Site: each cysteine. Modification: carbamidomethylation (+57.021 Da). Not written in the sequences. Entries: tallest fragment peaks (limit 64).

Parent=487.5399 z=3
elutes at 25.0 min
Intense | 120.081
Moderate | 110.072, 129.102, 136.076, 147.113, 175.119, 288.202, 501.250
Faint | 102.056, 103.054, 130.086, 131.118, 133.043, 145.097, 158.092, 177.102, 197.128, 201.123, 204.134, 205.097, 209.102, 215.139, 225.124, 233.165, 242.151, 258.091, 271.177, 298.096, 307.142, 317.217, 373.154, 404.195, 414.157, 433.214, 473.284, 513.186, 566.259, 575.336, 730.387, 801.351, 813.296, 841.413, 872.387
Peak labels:
147.11  y1 +K
307.14  y2 +C
404.20  y3 +P
501.25  y4 +P
801.35  y7 +GEN
872.39  y8 +A
205.10  b2 +FG
129.10  y1-H2O
130.09  y1-NH3
177.10  a2
209.10  internal HA
258.09  internal PC
298.10  internal CH
102.06  immonium E
110.07  immonium H
120.08  immonium F
133.04  immonium C(cam)
Candidates, best first: {"FGSCHAGENPPCK": 0.99}
Mods: only the fixed ones
Elemental formula: C60H89N19O20S2
Error: +0.4 ppm
Share of listed intensity explained: 67%
Backbone bonds with an ion: 7 of 12
Observed mass: 1459.598 Da
Residues the ladder does not order: F1-G2, S3-H5, G7-N9

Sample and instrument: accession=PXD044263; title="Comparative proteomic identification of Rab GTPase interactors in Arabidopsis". This sample is of Arabidopsis thaliana origin. Sample details: strain: Col-0; material: roots; treatment: naphthyl acetic acid; dose: 5 µM; time: 3 days after treatment (17 days growth); medium: 0.3x Murashige and Skoog, 1% sucrose, liquid; extract: anti-GFP co-immunoprecipitation of crosslinked microsomes. Proteolysis: trypsin. MS/MS acquired on Q Exactive.